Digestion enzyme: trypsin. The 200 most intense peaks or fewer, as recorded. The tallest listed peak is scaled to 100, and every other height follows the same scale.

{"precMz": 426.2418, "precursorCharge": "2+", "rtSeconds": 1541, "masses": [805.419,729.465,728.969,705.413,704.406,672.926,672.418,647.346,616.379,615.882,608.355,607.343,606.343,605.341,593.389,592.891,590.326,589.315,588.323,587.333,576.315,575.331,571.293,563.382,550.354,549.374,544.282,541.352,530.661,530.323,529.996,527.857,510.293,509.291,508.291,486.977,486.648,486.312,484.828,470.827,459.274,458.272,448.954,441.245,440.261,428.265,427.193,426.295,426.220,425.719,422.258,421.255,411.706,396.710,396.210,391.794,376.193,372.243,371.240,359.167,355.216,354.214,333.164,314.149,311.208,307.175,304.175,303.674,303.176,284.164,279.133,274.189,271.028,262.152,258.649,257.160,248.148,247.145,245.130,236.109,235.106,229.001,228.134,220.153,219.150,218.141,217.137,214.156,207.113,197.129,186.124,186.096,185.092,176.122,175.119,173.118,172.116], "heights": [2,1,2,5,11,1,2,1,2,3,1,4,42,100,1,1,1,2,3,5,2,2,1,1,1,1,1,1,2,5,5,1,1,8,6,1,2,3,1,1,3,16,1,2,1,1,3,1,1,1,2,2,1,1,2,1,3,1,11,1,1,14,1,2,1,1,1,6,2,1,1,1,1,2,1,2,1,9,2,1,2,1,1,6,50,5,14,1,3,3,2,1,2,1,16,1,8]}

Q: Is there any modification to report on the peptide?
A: None.

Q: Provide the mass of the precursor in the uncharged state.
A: That works out to 850.469 Da: (m/z − 1.00728) × 2.

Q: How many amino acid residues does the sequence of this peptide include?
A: The peptide is 7 residues long.

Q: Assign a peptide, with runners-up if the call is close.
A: FVFSPVR, confident, 99%

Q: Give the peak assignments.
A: 175.119 = y1 +R; 274.189 = y2 +V; 371.240 = y3 +P; 458.272 = y4 +S; 605.341 = y5 +F; 303.176 = y5 2+; 704.406 = y6 +V; 247.145 = b2 +FV; 257.160 = y2-NH3; 354.214 = y3-NH3; 440.261 = y4-H2O; 441.245 = y4-NH3; 587.333 = y5-H2O; 219.150 = a2; 185.092 = internal SP; 197.129 = internal PV; 207.113 = internal FS-CO; 235.106 = internal FS; 176.122 = y1 iso1; 186.096 = internal SP iso1; 220.153 = a2 iso1; 248.148 = b2 iso1; 355.216 = y3-NH3 iso1; 372.243 = y3 iso1; 459.274 = y4 iso1; 606.343 = y5 iso1; 607.343 = y5 iso2; 705.413 = y6 iso1